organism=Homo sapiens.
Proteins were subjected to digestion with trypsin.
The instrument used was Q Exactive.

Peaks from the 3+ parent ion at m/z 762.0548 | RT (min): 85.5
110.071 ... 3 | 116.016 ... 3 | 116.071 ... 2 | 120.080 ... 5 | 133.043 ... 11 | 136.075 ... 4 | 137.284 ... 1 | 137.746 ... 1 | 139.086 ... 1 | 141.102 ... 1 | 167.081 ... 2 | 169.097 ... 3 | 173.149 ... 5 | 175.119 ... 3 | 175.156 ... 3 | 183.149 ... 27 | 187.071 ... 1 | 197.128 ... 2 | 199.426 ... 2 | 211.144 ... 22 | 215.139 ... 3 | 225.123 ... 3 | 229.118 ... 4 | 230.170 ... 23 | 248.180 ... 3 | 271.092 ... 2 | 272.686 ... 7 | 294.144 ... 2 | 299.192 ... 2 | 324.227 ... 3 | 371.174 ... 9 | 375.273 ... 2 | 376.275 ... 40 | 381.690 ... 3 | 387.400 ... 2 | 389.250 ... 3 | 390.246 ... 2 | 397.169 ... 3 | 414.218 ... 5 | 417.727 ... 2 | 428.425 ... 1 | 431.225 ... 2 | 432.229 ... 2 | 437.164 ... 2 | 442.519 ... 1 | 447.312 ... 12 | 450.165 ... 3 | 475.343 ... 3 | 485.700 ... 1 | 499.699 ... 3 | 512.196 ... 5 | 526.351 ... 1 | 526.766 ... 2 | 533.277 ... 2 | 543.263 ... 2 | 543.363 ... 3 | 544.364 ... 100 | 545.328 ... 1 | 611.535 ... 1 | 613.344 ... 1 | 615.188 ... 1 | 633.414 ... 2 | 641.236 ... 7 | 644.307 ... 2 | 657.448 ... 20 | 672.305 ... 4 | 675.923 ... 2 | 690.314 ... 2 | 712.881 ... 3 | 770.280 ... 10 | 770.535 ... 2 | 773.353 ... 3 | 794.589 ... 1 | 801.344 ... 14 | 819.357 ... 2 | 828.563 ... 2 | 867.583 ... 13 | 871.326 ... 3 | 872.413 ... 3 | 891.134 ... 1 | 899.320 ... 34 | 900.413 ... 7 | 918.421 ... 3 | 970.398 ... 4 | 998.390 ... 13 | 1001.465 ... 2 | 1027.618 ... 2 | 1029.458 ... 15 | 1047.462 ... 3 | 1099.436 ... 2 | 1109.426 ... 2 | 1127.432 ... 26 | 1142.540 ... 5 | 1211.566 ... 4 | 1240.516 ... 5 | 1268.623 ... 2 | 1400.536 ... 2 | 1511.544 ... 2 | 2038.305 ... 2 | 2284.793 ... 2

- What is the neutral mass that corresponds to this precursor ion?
  The calculation (m/z − 1.00728) × 3 returns 2283.143 Da.

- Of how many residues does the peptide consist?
  13 amino acid residues.

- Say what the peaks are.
  376.28,y1
899.32,b5
230.17,intact tag
801.34,b9(2+)
770.28,b4
641.24,b3
414.22,b2-H3PO4
512.20,b2
672.31,b4-H3PO4
871.33,a5
397.17,b1
543.26,b3-H3PO4

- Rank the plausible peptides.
  [TMT6plex]-S[Phospho]DEEEESK[TMT6plex]EPPIK[TMT6plex], 0.99

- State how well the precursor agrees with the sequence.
  The calculated value is m/z 762.0570, and the resulting error is -2.9 ppm.

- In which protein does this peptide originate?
  E3 ubiquitin-protein ligase MYCBP2 (MYCBP2, O75592), residues 183 to 195.